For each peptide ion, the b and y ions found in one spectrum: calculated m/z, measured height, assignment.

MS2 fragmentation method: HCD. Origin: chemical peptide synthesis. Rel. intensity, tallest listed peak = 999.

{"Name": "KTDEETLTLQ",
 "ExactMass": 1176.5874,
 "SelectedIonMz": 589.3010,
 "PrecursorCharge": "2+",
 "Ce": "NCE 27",
 "peaks": [
  {"x": 1031.526, "rel": 430, "label": "b9"},
  {"x": 918.441, "rel": 470, "label": "b8"},
  {"x": 817.394, "rel": 240, "label": "b7"},
  {"x": 704.310, "rel": 90, "label": "b6"},
  {"x": 603.262, "rel": 60, "label": "b5"},
  {"x": 575.340, "rel": 10, "label": "y5"},
  {"x": 516.266, "rel": 10, "label": "b9²⁺"},
  {"x": 474.292, "rel": 20, "label": "y4"},
  {"x": 474.219, "rel": 30, "label": "b4"},
  {"x": 459.724, "rel": 80, "label": "b8²⁺"},
  {"x": 409.201, "rel": 20, "label": "b7²⁺"},
  {"x": 361.208, "rel": 60, "label": "y3"},
  {"x": 345.177, "rel": 20, "label": "b3"},
  {"x": 260.160, "rel": 380, "label": "y2"},
  {"x": 147.076, "rel": 999, "label": "y1"}
]}

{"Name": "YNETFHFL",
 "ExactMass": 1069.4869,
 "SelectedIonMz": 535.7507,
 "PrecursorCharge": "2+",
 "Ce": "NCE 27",
 "peaks": [
  {"x": 907.431, "rel": 909, "label": "y7"},
  {"x": 793.388, "rel": 999, "label": "y6"},
  {"x": 664.345, "rel": 559, "label": "y5"},
  {"x": 563.298, "rel": 440, "label": "y4"},
  {"x": 416.229, "rel": 659, "label": "y3"},
  {"x": 407.156, "rel": 180, "label": "b3"},
  {"x": 279.170, "rel": 220, "label": "y2"},
  {"x": 278.114, "rel": 809, "label": "b2"},
  {"x": 132.102, "rel": 609, "label": "y1"}
]}

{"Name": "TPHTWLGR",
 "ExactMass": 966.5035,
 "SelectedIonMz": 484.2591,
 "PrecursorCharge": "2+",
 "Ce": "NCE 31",
 "peaks": [
  {"x": 866.463, "rel": 20, "label": "y7"},
  {"x": 769.410, "rel": 265, "label": "y6"},
  {"x": 632.352, "rel": 652, "label": "y5"},
  {"x": 531.304, "rel": 336, "label": "y4"},
  {"x": 437.214, "rel": 10, "label": "b4"},
  {"x": 433.735, "rel": 204, "label": "y7²⁺"},
  {"x": 385.209, "rel": 999, "label": "y6²⁺"},
  {"x": 345.224, "rel": 61, "label": "y3"},
  {"x": 336.167, "rel": 61, "label": "b3"},
  {"x": 232.140, "rel": 41, "label": "y2"},
  {"x": 199.108, "rel": 71, "label": "b2"},
  {"x": 175.119, "rel": 51, "label": "y1"}
]}